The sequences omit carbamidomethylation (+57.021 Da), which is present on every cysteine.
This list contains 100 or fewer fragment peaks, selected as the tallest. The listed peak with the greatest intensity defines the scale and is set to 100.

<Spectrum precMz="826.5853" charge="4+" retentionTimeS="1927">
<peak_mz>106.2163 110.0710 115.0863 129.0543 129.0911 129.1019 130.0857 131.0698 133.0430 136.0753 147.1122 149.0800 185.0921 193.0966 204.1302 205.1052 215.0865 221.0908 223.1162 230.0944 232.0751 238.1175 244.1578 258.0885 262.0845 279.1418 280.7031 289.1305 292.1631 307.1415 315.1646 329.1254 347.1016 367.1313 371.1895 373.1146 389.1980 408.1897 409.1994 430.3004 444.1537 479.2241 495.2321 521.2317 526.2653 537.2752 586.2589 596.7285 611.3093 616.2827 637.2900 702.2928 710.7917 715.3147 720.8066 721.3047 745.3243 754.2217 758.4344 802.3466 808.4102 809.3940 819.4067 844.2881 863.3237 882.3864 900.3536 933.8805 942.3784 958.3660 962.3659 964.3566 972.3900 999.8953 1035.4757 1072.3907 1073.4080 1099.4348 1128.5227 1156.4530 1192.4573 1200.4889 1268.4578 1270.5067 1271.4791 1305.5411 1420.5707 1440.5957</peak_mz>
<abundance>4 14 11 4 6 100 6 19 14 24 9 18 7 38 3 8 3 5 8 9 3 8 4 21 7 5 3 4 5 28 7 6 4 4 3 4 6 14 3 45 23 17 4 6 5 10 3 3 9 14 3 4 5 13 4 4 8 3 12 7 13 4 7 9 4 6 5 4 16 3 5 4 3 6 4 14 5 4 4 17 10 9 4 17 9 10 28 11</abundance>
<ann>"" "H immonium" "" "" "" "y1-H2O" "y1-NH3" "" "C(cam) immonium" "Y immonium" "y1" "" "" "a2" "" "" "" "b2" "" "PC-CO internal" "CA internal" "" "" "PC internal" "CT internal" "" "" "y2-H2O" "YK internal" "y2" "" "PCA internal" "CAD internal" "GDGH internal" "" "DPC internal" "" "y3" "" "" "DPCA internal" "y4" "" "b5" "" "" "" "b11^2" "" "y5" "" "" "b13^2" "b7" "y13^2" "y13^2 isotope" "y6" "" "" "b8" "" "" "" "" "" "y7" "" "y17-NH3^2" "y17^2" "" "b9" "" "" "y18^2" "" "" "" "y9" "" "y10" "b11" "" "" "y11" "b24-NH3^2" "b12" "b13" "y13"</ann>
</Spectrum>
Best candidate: GYKGDGHSCTEIDPCADGLNGGCHEHATCK (99%)
PTMs: only the fixed ones; Monoisotopic mass: 3302.3234 Da; Precursor mass error: -3.4 ppm; Backbone bonds with an ion: 19 of 29; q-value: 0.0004; Taxon: Homo sapiens; Order not shown by the fragments: G1-Y2, K3-D5, G6-H7, T10-E11, P14-D17, G18-L19, G22-C23

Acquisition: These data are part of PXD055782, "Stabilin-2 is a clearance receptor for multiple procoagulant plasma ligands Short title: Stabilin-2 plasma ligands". The sample analysed here came from Homo sapiens. Experimental condition: material: cultured cells incubated with human plasma; treatment: human plasma and biotin (TurboID proximity labeling); extract: streptavidin pull-down of biotinylated proteins. The peptides result from digestion with trypsin. The instrument was Q Exactive, and the fragmentation method was HCD.